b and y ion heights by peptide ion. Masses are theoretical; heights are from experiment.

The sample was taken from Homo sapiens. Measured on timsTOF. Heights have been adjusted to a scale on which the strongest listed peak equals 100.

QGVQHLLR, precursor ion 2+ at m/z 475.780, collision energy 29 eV
285.156: 20 = b3; 288.203: 40 = y2; 401.287: 53 = y3
413.214: 24 = b4; 538.346: 99 = y4; 550.273: 30 = b5
663.357: 7 = b6; 666.405: 100 = y5; 765.473: 16 = y6
822.494: 18 = y7

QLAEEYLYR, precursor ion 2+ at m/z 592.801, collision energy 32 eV
242.150: 33 = b2; 313.187: 58 = b3; 338.182: 51 = y2
451.266: 29 = y3; 571.272: 31 = b5; 614.330: 100 = y4
743.372: 79 = y5; 847.420: 24 = b7; 872.415: 96 = y6
943.452: 96 = y7; 1010.483: 27 = b8; 1056.536: 69 = y8

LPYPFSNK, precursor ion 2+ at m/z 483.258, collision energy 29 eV
211.144: 15 = b2; 261.156: 13 = y2; 348.188: 15 = y3
471.260: 10 = b4; 495.256: 10 = y4; 592.309: 100 = y5
705.361: 8 = b6; 755.372: 17 = y6; 852.425: 13 = y7